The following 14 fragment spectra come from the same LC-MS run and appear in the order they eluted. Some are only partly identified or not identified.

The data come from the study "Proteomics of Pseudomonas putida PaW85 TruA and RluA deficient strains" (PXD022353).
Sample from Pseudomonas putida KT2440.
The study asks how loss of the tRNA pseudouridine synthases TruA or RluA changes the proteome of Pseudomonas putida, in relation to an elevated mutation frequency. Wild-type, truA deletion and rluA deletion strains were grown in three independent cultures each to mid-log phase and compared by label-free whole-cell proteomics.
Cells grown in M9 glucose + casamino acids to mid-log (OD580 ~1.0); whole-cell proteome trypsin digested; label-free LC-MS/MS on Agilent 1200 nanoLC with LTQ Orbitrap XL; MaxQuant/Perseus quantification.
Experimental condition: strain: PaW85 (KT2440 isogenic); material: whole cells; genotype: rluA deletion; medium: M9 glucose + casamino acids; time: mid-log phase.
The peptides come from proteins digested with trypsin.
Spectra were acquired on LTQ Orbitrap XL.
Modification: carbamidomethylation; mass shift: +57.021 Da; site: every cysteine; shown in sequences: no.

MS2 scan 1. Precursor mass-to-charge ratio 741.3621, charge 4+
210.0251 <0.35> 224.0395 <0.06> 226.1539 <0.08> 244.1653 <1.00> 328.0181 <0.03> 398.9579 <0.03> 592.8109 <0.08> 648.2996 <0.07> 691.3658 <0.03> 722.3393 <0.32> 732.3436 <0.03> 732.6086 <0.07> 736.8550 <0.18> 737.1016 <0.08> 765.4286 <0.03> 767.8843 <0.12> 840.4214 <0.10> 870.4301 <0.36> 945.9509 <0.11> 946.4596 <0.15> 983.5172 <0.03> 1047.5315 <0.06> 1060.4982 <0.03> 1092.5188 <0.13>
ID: QVKDHFNTTSYQTTHLNGGAIMGTDPK at M+1, tentative
Identified fragments:
210.0251 <0.35> [unknown] 224.0395 <0.06> [unknown] 226.1539 <0.08> [y2-H2O] 244.1653 <1.00> [y2] 328.0181 <0.03> [unknown] 398.9579 <0.03> [unknown] 592.8109 <0.08> [unknown] 648.2996 <0.07> [y6] 691.3658 <0.03> [unknown] 722.3393 <0.32> [unknown] 732.3436 <0.03> [unknown] 732.6086 <0.07> [unknown] 736.8550 <0.18> [precursor-NH3++++] 737.1016 <0.08> [precursor-NH3++++ isotope] 765.4286 <0.03> [unknown] 767.8843 <0.12> [unknown] 840.4214 <0.10> [unknown] 870.4301 <0.36> [unknown] 945.9509 <0.11> [y18++] 946.4596 <0.15> [y10] 983.5172 <0.03> [unknown] 1047.5315 <0.06> [unknown] 1060.4982 <0.03> [y11] 1092.5188 <0.13> [b20-NH3++]

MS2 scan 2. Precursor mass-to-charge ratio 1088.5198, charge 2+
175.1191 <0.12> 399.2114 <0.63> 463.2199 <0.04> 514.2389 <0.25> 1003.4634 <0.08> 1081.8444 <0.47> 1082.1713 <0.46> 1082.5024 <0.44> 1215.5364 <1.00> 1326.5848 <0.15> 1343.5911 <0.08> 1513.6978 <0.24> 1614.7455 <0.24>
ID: VFSEVTGLQPDFVQDN(deam)HSR, confident
Error: +0.8 ppm; Share of listed intensity explained: 67%; Taxon: Pseudomonas putida
Identified fragments:
175.1191 <0.12> [y1] 399.2114 <0.63> [y3] 463.2199 <0.04> [b4] 514.2389 <0.25> [y4] 1003.4634 <0.08> [y8] 1081.8444 <0.47> [unknown] 1082.1713 <0.46> [unknown] 1082.5024 <0.44> [unknown] 1215.5364 <1.00> [y10] 1326.5848 <0.15> [y11-NH3] 1343.5911 <0.08> [y11] 1513.6978 <0.24> [y13] 1614.7455 <0.24> [y14]

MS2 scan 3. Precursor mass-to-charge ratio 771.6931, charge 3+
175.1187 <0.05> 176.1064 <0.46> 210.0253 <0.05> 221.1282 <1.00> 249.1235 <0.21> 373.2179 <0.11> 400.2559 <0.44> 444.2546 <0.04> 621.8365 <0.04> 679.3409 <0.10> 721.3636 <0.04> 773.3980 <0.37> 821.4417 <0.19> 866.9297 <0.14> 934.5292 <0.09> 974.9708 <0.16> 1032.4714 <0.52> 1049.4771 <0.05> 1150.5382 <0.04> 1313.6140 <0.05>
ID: TFDTDTSGQMFVDRLSAAGHR at M+1, tentative
Identified fragments:
175.1187 <0.05> [y1] 176.1064 <0.46> [unknown] 210.0253 <0.05> [unknown] 221.1282 <1.00> [a2] 249.1235 <0.21> [b2] 373.2179 <0.11> [unknown] 400.2559 <0.44> [unknown] 444.2546 <0.04> [unknown] 621.8365 <0.04> [unknown] 679.3409 <0.10> [unknown] 721.3636 <0.04> [unknown] 773.3980 <0.37> [unknown] 821.4417 <0.19> [unknown] 866.9297 <0.14> [y16++] 934.5292 <0.09> [unknown] 974.9708 <0.16> [y18++] 1032.4714 <0.52> [y19++] 1049.4771 <0.05> [unknown] 1150.5382 <0.04> [unknown] 1313.6140 <0.05> [unknown]

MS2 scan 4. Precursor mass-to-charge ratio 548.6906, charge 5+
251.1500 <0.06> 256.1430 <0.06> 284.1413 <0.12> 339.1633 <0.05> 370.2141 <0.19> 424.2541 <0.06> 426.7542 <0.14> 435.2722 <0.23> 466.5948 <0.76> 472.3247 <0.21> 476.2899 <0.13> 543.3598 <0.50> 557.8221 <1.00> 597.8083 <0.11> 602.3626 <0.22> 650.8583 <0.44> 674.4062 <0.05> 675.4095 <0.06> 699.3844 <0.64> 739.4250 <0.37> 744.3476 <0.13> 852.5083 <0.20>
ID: QGLGIGGLKDASDEPWYVLHKDLAR at M+1, fairly confident
Share of listed intensity explained: 78%; Taxon: Pseudomonas putida
Identified fragments:
251.1500 <0.06> [int. LH] 256.1430 <0.06> [int. PW-CO] 284.1413 <0.12> [int. PW] 339.1633 <0.05> [b4-NH3] 370.2141 <0.19> [y6++] 424.2541 <0.06> [unknown] 426.7542 <0.14> [y7++] 435.2722 <0.23> [unknown] 466.5948 <0.76> [y11+++] 472.3247 <0.21> [unknown] 476.2899 <0.13> [y8++] 543.3598 <0.50> [unknown] 557.8221 <1.00> [y9++] 597.8083 <0.11> [b13-H2O++] 602.3626 <0.22> [y5] 650.8583 <0.44> [y10++] 674.4062 <0.05> [unknown] 675.4095 <0.06> [unknown] 699.3844 <0.64> [y11++] 739.4250 <0.37> [y6] 744.3476 <0.13> [unknown] 852.5083 <0.20> [y7]

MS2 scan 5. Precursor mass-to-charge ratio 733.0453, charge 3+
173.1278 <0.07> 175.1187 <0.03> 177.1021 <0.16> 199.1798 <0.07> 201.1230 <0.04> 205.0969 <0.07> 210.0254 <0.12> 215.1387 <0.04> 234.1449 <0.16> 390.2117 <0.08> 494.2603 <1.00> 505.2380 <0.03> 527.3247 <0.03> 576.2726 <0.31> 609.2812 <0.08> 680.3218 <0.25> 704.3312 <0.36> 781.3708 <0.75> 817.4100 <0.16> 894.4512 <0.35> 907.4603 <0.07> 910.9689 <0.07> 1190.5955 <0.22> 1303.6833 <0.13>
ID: GFMEAAGLKN(deam)GLLITADPYSK, fairly confident
Error: +0.2 ppm; Share of listed intensity explained: 69%; Taxon: Pseudomonas putida
Identified fragments:
173.1278 <0.07> [unknown] 175.1187 <0.03> [unknown] 177.1021 <0.16> [a2] 199.1798 <0.07> [unknown] 201.1230 <0.04> [unknown] 205.0969 <0.07> [b2] 210.0254 <0.12> [unknown] 215.1387 <0.04> [int. IT] 234.1449 <0.16> [y2] 390.2117 <0.08> [unknown] 494.2603 <1.00> [y4] 505.2380 <0.03> [unknown] 527.3247 <0.03> [unknown] 576.2726 <0.31> [unknown] 609.2812 <0.08> [y5] 680.3218 <0.25> [y6] 704.3312 <0.36> [unknown] 781.3708 <0.75> [y7] 817.4100 <0.16> [unknown] 894.4512 <0.35> [y8] 907.4603 <0.07> [unknown] 910.9689 <0.07> [unknown] 1190.5955 <0.22> [b12] 1303.6833 <0.13> [b13]

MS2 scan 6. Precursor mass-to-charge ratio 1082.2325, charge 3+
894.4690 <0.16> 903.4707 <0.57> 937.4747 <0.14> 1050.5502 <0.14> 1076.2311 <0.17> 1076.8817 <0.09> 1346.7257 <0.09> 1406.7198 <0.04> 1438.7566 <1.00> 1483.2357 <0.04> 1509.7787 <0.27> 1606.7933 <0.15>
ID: LSTNHGDIVLQLDAEKAPLTTENFVQYVK at M+1, tentative
Identified fragments:
894.4690 <0.16> [b17-H2O++] 903.4707 <0.57> [b17++] 937.4747 <0.14> [b9] 1050.5502 <0.14> [b10] 1076.2311 <0.17> [precursor-NH3+++] 1076.8817 <0.09> [unknown] 1346.7257 <0.09> [unknown] 1406.7198 <0.04> [b13] 1438.7566 <1.00> [y12] 1483.2357 <0.04> [unknown] 1509.7787 <0.27> [y13] 1606.7933 <0.15> [b15]

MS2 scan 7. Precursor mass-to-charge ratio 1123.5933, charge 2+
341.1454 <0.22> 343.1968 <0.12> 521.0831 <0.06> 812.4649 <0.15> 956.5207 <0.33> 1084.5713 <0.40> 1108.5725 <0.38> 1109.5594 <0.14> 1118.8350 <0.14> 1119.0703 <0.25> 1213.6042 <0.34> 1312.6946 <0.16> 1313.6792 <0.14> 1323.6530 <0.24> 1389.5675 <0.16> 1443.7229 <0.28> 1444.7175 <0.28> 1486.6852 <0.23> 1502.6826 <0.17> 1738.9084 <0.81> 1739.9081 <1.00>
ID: LSAAYPVVMVEGAGSPAEINLR at M+2, fairly confident
Share of listed intensity explained: 65%; Taxon: Pseudomonas putida
Identified fragments:
341.1454 <0.22> [unknown] 343.1968 <0.12> [b4] 521.0831 <0.06> [unknown] 812.4649 <0.15> [y7] 956.5207 <0.33> [y9] 1084.5713 <0.40> [y11] 1108.5725 <0.38> [unknown] 1109.5594 <0.14> [unknown] 1118.8350 <0.14> [unknown] 1119.0703 <0.25> [unknown] 1213.6042 <0.34> [y12] 1312.6946 <0.16> [y13] 1313.6792 <0.14> [unknown] 1323.6530 <0.24> [unknown] 1389.5675 <0.16> [unknown] 1443.7229 <0.28> [y14] 1444.7175 <0.28> [y14 isotope] 1486.6852 <0.23> [unknown] 1502.6826 <0.17> [unknown] 1738.9084 <0.81> [y17] 1739.9081 <1.00> [y17 isotope]

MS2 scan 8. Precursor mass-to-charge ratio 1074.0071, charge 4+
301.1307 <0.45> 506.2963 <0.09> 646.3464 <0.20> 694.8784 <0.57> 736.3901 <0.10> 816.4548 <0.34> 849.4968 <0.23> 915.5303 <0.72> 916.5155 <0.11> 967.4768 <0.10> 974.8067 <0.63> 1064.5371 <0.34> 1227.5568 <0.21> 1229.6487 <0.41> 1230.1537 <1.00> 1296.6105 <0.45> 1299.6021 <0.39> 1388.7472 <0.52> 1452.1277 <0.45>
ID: YHGYDNEQEAVMDVVN(deam)GKADAFVYDAPYNVVAVDKAGAGK at M+2, doubtful; or YHGYDNEQEAVMDVVNGKADAFVYDAPYNVVAVDKAGAGK at M+3, doubtful; or YHGYDN(deam)EQEAVMDVVNGKADAFVYDAPYNVVAVDKAGAGK at M+2, doubtful
The 1 Da shift has two readings: isotope or deamidation.
Identified fragments, taking the likeliest candidate:
301.1307 <0.45> [b2] 506.2963 <0.09> [unknown] 646.3464 <0.20> [y7] 694.8784 <0.57> [y14++] 736.3901 <0.10> [unknown] 816.4548 <0.34> [y9] 849.4968 <0.23> [unknown] 915.5303 <0.72> [y10] 916.5155 <0.11> [unknown] 967.4768 <0.10> [unknown] 974.8067 <0.63> [unknown] 1064.5371 <0.34> [unknown] 1227.5568 <0.21> [unknown] 1229.6487 <0.41> [unknown] 1230.1537 <1.00> [unknown] 1296.6105 <0.45> [unknown] 1299.6021 <0.39> [unknown] 1388.7472 <0.52> [y14] 1452.1277 <0.45> [b26++]

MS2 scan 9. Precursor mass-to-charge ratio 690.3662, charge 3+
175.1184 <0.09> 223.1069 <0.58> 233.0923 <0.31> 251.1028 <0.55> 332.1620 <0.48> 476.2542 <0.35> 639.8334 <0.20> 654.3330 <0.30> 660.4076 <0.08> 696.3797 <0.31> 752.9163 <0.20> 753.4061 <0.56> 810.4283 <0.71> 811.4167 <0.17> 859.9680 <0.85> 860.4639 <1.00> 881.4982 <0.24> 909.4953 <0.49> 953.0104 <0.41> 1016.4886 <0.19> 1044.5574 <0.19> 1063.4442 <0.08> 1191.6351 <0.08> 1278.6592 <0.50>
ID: YSVVDLLSFYKVNEHVR at M+1, confident
Share of listed intensity explained: 90%; Taxon: Pseudomonas putida
Identified fragments:
175.1184 <0.09> [y1] 223.1069 <0.58> [a2] 233.0923 <0.31> [b2-H2O] 251.1028 <0.55> [b2] 332.1620 <0.48> [b3-H2O] 476.2542 <0.35> [unknown] 639.8334 <0.20> [y10++] 654.3330 <0.30> [y5] 660.4076 <0.08> [unknown] 696.3797 <0.31> [y11++] 752.9163 <0.20> [y12++] 753.4061 <0.56> [y6] 810.4283 <0.71> [y13++] 811.4167 <0.17> [unknown] 859.9680 <0.85> [y14++] 860.4639 <1.00> [y14++ isotope] 881.4982 <0.24> [y7] 909.4953 <0.49> [y15++] 953.0104 <0.41> [y16++] 1016.4886 <0.19> [unknown] 1044.5574 <0.19> [y8] 1063.4442 <0.08> [unknown] 1191.6351 <0.08> [y9] 1278.6592 <0.50> [y10]

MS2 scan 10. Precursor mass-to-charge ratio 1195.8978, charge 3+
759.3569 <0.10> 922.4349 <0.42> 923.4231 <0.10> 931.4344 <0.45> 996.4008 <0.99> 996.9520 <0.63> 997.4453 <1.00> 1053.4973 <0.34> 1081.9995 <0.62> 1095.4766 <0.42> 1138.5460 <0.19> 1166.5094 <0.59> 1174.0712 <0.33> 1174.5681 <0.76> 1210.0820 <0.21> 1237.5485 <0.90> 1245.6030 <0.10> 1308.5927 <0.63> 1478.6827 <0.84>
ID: AAFEHAQAHQQLANWSAMLGLAAAVSQDDTM(ox)QR at M+2, fairly confident
Share of listed intensity explained: 96%; Taxon: Pseudomonas putida
Identified fragments:
759.3569 <0.10> [b14++] 922.4349 <0.42> [b17-H2O++] 923.4231 <0.10> [unknown] 931.4344 <0.45> [b17++] 996.4008 <0.99> [y8] 996.9520 <0.63> [b18++] 997.4453 <1.00> [b18++ isotope] 1053.4973 <0.34> [b19++] 1081.9995 <0.62> [b20++] 1095.4766 <0.42> [y9] 1138.5460 <0.19> [b21++] 1166.5094 <0.59> [y10] 1174.0712 <0.33> [b22++] 1174.5681 <0.76> [y22-NH3++] 1210.0820 <0.21> [unknown] 1237.5485 <0.90> [y11] 1245.6030 <0.10> [unknown] 1308.5927 <0.63> [y12] 1478.6827 <0.84> [y14]

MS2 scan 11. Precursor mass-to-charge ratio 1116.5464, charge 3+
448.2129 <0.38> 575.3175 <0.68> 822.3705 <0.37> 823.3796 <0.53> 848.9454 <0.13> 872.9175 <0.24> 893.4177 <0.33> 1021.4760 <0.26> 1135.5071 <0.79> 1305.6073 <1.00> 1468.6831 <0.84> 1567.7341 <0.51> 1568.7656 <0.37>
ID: VLFSQPM(ox)ASEADVDATVVYGINQACLTGSER at M+3, fairly confident
Share of listed intensity explained: 88%; Taxon: Pseudomonas putida
Identified fragments:
448.2129 <0.38> [y4] 575.3175 <0.68> [b5] 822.3705 <0.37> [y7] 823.3796 <0.53> [y7 isotope] 848.9454 <0.13> [unknown] 872.9175 <0.24> [unknown] 893.4177 <0.33> [y8] 1021.4760 <0.26> [y9] 1135.5071 <0.79> [y10] 1305.6073 <1.00> [y12] 1468.6831 <0.84> [y13] 1567.7341 <0.51> [y14] 1568.7656 <0.37> [unknown]

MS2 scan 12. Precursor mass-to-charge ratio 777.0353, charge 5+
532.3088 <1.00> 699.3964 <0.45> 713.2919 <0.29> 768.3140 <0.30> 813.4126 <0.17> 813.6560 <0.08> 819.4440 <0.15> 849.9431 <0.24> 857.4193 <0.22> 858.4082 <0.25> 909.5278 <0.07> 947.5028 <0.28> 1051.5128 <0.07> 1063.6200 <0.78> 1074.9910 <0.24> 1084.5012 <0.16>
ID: LLLVGTRFPALDAFAQAHPQVTIDTAAPGPLPAELAAK, tentative; or LLLVGTRFPALDAFAQAHPQVTINTAAPGPLPAELAAK at M+1, doubtful
More than one sequence is compatible with the scan.
Identified fragments, taking the likeliest candidate:
532.3088 <1.00> [y11++] 699.3964 <0.45> [y7] 713.2919 <0.29> [unknown] 768.3140 <0.30> [unknown] 813.4126 <0.17> [unknown] 813.6560 <0.08> [unknown] 819.4440 <0.15> [unknown] 849.9431 <0.24> [unknown] 857.4193 <0.22> [unknown] 858.4082 <0.25> [unknown] 909.5278 <0.07> [y9] 947.5028 <0.28> [unknown] 1051.5128 <0.07> [unknown] 1063.6200 <0.78> [y11] 1074.9910 <0.24> [unknown] 1084.5012 <0.16> [unknown]

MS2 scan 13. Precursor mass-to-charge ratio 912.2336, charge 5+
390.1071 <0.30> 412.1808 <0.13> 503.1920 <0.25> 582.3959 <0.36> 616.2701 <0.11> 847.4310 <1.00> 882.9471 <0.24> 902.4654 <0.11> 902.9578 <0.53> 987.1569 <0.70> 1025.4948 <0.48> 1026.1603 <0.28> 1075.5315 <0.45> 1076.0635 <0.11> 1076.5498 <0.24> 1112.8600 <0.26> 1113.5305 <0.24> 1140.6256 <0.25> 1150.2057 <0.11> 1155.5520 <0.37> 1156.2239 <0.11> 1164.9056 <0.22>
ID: DNCIIVCSIENFDPM(ox)GVHTGDSITVAPAQTLTDKEYQIMR at M+2, tentative
Identified fragments:
390.1071 <0.30> [b3] 412.1808 <0.13> [unknown] 503.1920 <0.25> [b4] 582.3959 <0.36> [unknown] 616.2701 <0.11> [b5] 847.4310 <1.00> [y14++] 882.9471 <0.24> [y15++] 902.4654 <0.11> [unknown] 902.9578 <0.53> [unknown] 987.1569 <0.70> [unknown] 1025.4948 <0.48> [unknown] 1026.1603 <0.28> [unknown] 1075.5315 <0.45> [unknown] 1076.0635 <0.11> [unknown] 1076.5498 <0.24> [unknown] 1112.8600 <0.26> [unknown] 1113.5305 <0.24> [unknown] 1140.6256 <0.25> [unknown] 1150.2057 <0.11> [unknown] 1155.5520 <0.37> [unknown] 1156.2239 <0.11> [unknown] 1164.9056 <0.22> [unknown]

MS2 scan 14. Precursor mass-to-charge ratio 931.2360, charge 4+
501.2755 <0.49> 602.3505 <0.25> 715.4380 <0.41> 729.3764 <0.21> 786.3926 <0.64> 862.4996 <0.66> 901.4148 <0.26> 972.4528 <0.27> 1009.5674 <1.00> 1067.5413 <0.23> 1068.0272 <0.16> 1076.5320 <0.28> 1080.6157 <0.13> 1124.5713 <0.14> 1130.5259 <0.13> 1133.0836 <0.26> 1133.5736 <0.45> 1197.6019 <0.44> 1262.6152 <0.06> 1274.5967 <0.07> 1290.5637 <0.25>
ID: VAELAESKDVDGIVITHGTDTLEETAYFLNLVEK at M+2, tentative
Identified fragments:
501.2755 <0.49> [unknown] 602.3505 <0.25> [y5] 715.4380 <0.41> [y6] 729.3764 <0.21> [unknown] 786.3926 <0.64> [unknown] 862.4996 <0.66> [y7] 901.4148 <0.26> [unknown] 972.4528 <0.27> [unknown] 1009.5674 <1.00> [unknown] 1067.5413 <0.23> [b21-H2O++] 1068.0272 <0.16> [b21-NH3++] 1076.5320 <0.28> [b21++] 1080.6157 <0.13> [unknown] 1124.5713 <0.14> [b22-NH3++] 1130.5259 <0.13> [unknown] 1133.0836 <0.26> [b22++] 1133.5736 <0.45> [unknown] 1197.6019 <0.44> [b23++] 1262.6152 <0.06> [unknown] 1274.5967 <0.07> [unknown] 1290.5637 <0.25> [unknown]